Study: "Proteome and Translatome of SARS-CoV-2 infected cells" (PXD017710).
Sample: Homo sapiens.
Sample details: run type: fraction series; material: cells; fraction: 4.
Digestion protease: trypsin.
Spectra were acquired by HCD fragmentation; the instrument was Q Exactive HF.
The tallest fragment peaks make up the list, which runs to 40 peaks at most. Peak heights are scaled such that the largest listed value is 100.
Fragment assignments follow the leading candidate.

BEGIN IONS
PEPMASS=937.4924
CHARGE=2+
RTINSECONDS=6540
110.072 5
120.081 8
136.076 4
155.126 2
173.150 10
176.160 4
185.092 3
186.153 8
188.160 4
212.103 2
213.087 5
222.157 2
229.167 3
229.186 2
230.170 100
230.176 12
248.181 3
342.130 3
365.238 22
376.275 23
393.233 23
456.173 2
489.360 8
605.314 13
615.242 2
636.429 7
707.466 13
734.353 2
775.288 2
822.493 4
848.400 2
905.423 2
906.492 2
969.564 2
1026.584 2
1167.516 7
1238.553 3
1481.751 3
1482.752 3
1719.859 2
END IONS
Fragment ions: 376.275 y1 +K[+229.1629], 489.360 y2 +L, 636.429 y3 +F, 707.466 y4 +A, 822.493 y5 +D, 969.564 y6 +F, 1026.584 y7 +G, 1481.751 y11, 393.233 b1 +[+229.1629]-Y, 605.314 b3 +PD, 734.353 b4 +E, 848.400 b5 +N, 905.423 b6 +G, 1167.516 b8 +FD, 1238.553 b9 +A, 365.238 a1, 185.092 internal-PD-CO, 213.087 internal-PD, 342.130 internal-PDE, 456.173 internal-PDEN, 120.081 Imm-F, 136.076 Imm-Y, 230.170 whole tag, 1482.752 y11 isotope
Interpretation: [+229.1629]-YPDENGFDAFLK[+229.1629] (confidence 99%)
PTMs: a TMT 6/10/11-plex tag on the N-terminus and a TMT 6/10/11-plex tag on K12
Monoisotopic mass: 1872.9664 Da
Error: +2.1 ppm
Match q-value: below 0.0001
Protein: Nardilysin (NRDC, O43847)
Taxon: Homo sapiens
Residues the ladder does not order: P2-D3